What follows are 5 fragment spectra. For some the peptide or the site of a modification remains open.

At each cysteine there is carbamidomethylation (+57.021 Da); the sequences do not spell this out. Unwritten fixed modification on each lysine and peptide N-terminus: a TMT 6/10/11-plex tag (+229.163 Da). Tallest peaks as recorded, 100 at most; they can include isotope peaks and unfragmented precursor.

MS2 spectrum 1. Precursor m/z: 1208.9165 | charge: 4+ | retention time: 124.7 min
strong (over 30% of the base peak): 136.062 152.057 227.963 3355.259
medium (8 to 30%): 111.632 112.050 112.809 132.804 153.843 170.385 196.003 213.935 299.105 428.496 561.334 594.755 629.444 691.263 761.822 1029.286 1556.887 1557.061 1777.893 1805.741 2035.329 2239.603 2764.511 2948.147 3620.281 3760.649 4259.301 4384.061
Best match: none found
Neutral mass: 4831.637 Da

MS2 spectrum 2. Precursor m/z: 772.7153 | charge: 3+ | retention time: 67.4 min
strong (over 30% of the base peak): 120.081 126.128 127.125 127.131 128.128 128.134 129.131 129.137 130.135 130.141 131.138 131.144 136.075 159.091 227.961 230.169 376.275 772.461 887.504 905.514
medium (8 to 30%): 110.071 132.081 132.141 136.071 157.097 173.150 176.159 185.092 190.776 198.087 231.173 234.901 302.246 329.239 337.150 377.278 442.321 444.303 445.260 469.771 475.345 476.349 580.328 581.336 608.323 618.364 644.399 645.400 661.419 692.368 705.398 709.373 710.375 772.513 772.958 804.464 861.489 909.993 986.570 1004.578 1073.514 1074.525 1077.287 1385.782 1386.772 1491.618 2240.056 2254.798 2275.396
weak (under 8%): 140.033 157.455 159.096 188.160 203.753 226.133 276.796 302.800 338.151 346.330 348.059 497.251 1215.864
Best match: ASGYTFTSYWM(ox)DWVK [65%]
Neutral mass: 2315.124 Da
Fragment assignments: imm. F at 120.08 | reporter at 126.13 | reporter at 127.13 | reporter at 127.13 | reporter at 128.13 | reporter at 128.13 | reporter at 129.13 | reporter at 129.14 | reporter at 130.14 | reporter at 130.14 | reporter at 131.14 | reporter at 131.14 | reporter 13C at 132.14 | imm. Y at 136.08 | imm. W at 159.09 | cleaved tag at 230.17 | cleaved tag 13C at 231.17 | y1+ at 376.28 | y1+ 13C at 377.28 | b3+ at 445.26 | y2+ at 475.35 | y2+ 13C at 476.35 | a4+ at 580.33 | b4+ at 608.32 | y3-NH3+ at 644.40 | y3+ at 661.42 | b5+ at 709.37 | b5+ 13C at 710.38

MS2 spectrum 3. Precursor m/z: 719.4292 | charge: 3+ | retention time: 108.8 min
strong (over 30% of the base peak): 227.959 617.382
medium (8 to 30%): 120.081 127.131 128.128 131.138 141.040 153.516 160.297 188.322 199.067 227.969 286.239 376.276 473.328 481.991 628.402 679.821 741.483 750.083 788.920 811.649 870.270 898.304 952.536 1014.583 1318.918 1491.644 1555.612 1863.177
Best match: LWVLDTGLADILGSPK [90%]
Elemental formula: C95[13C]8H168N20[15N]2O27
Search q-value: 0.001
Neutral mass: 2155.266 Da
Stretches of unproven order: L1-V3, D5-G7, L8-L12, G13-S14
Fragment assignments: reporter at 127.13 | reporter at 128.13 | reporter at 131.14 | y1+ at 376.28 | y2+ at 473.33 | y4+ at 617.38 | b3+ at 628.40 | b4+ at 741.48 | b7+ at 1014.58

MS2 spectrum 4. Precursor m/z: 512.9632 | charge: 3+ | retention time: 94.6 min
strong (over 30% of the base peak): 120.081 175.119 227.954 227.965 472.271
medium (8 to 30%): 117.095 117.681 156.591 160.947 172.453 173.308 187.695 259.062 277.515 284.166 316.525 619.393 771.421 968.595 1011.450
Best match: QNIGEFLFALR [80%]
Neutral mass: 1535.868 Da
Fragment assignments: imm. F at 120.08 | y1+ at 175.12 | b2+ at 472.27 | y5+ at 619.39 | b5+ at 771.42

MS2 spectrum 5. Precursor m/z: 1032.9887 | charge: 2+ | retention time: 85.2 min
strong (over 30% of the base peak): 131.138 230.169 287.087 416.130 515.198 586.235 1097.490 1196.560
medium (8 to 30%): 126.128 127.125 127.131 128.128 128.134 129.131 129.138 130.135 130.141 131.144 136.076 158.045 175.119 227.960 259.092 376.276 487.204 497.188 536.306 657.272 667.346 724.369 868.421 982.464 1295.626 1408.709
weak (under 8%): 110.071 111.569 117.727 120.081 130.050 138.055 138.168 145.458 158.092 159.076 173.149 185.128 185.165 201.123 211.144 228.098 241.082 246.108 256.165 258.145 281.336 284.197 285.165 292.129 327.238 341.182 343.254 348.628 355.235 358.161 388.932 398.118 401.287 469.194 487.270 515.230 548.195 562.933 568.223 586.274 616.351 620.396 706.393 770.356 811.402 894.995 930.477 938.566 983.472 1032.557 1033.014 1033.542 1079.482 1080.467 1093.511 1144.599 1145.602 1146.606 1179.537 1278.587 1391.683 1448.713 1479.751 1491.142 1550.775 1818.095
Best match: unassigned
Neutral mass: 2063.963 Da

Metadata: The sample derives from Drosophila melanogaster. Recorded for this sample: material: embryos; time: 18-24 h after egg laying; extract: anti-HA immunoprecipitation; mixed conditions: BRWD3-HA IP and Oregon-R control IP, 3 replicates each. Proteins were proteolysed with trypsin. How were the spectra acquired? On Orbitrap Fusion, using HCD.